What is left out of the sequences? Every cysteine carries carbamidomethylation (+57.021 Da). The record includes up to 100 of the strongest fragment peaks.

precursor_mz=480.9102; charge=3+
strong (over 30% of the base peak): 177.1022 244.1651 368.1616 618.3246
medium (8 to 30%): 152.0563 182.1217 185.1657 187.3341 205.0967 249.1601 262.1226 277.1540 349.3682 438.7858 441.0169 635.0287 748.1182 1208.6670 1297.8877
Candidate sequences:
#1 GFYIVDQPYNPK: 90%
Modifications: none
Precursor mass error: +0.2 ppm
Matched intensity: 61%
Backbone bonds with an ion: 4 of 11
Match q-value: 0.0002
Organism: Caenorhabditis elegans
Measured neutral mass: 1439.709 Da
Order not fixed by the main ion series: G1-F2, I4-Q7, P8-N10, P11-K12
Explained peaks:
244.1651 y2
618.3246 y5
205.0967 b2
368.1616 b3
177.1022 a2
249.1601 int(YI-CO)
277.1540 int(YI)

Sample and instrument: Organism(s): Caenorhabditis elegans. Sample conditions: material: whole worm lysate, RNA bait pulldown; time: gravid adult; medium: NGM plates with E. coli HB101. Digestion of the proteins employed trypsin. Instrument for these spectra: Q Exactive. Fragment m/z values are singly charged equivalents where a charge could be assigned, and as recorded otherwise.